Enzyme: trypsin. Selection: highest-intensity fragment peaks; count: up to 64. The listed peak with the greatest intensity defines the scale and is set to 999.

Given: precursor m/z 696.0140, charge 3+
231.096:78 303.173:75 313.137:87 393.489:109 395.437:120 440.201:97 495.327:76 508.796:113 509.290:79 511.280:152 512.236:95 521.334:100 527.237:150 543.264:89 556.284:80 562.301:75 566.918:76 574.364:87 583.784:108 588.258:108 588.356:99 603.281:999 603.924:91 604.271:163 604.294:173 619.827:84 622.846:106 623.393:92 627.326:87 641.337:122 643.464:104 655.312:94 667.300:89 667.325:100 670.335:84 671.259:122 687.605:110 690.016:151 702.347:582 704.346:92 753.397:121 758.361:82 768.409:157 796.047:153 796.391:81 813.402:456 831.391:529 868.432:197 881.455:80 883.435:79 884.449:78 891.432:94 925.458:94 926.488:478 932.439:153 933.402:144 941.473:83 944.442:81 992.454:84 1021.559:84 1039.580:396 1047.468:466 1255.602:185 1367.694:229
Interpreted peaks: {"303.173": "y2 +QR", "603.281": "y5 +GEN", "702.347": "y6 +V", "831.391": "y7 +E", "932.439": "y8 +T", "1047.468": "y9 +D", "627.326": "b6", "813.402": "b7 +W", "926.488": "b8 +L", "1039.580": "b9 +L", "891.432": "y15-H2O(2+)", "1021.559": "b9-H2O", "511.280": "b9-H2O(2+)", "883.435": "b16-H2O(2+)", "690.016": "precursor-H2O(3+)", "231.096": "TE internal", "527.237": "PGWW internal"}
Call: ASKPGWWLLDTEVGENQR (confidence 99%)
Elemental formula: C93H140N26O29; Calculated monoisotopic mass: 2085.0280 Da; Mass error: -3.7 ppm; Share of listed intensity explained: 50%; Cleavages seen: 9 of 17; Residues the ladder does not order: A1-W6, G14-N16, Q17-R18